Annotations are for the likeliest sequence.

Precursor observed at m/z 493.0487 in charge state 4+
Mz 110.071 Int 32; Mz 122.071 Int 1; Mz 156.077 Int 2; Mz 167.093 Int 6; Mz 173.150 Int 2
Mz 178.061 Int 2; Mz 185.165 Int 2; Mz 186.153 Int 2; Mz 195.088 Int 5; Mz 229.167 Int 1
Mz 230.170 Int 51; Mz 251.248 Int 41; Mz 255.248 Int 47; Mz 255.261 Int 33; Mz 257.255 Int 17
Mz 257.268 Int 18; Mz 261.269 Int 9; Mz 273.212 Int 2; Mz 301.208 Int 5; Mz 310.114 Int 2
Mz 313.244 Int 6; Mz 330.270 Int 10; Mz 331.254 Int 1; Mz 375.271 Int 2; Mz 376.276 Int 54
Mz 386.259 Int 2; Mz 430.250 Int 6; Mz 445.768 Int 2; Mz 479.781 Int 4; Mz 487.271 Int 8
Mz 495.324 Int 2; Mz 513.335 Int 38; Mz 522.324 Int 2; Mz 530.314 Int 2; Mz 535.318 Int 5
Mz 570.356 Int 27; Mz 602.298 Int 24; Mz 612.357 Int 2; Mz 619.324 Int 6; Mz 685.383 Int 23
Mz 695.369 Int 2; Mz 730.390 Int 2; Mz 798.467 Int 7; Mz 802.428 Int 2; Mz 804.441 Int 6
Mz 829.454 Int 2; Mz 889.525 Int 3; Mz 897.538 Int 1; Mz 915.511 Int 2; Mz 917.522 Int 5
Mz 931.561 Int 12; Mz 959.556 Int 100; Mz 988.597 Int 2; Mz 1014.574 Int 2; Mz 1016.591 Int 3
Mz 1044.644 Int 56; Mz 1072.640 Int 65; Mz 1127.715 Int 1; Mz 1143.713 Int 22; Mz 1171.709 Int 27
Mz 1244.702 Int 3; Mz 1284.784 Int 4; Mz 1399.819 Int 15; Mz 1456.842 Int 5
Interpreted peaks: 110.071 (imm H), 167.093 (int GH-CO), 195.088 (int GH), 230.170 (cleaved tag), 273.212 (a1), 301.208 (b1), 310.114 (int DGH), 376.276 (y1), 430.250 (b2), 487.271 (b3), 495.324 (y2-H2O), 513.335 (y2), 530.314 (int GDK(+229.16)), 570.356 (y3), 602.298 (b4), 685.383 (y4), 798.467 (y5), 897.538 (y6), 931.561 (a5), 959.556 (b5), 1044.644 (a6), 1072.640 (b6), 1143.713 (a7), 1171.709 (b7), 1284.784 (b8), 1399.819 (b9), 1456.842 (b10)
Interpretation: (+229.16)-AEGDK(+229.16)LVIDGHK(+229.16) [confident]
PTMs: a TMT 6/10/11-plex tag on the N-terminus, a TMT 6/10/11-plex tag on K5 and a TMT 6/10/11-plex tag on K12; Precursor mass error: +2.2 ppm; Bond coverage: 11 of 11; Source protein: Glyceraldehyde-3-phosphate dehydrogenase (A0A3Q2G876); Protein positions: 60-71; Species: Cyprinodon variegatus

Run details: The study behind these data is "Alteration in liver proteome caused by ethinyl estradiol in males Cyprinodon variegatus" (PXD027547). The biological source of the sample is Cyprinodon variegatus. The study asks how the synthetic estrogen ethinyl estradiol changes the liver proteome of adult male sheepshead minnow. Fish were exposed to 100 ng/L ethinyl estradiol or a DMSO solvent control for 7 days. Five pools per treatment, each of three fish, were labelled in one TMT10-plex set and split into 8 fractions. Experimental condition: run type: fraction series; material: liver; sex: male; TMT mix: 5 ethinyl estradiol 100 ng/L pools and 5 solvent control (DMSO) pools; time: 7 days exposure. Digestion: trypsin. Instrument of acquisition: LTQ Orbitrap Elite.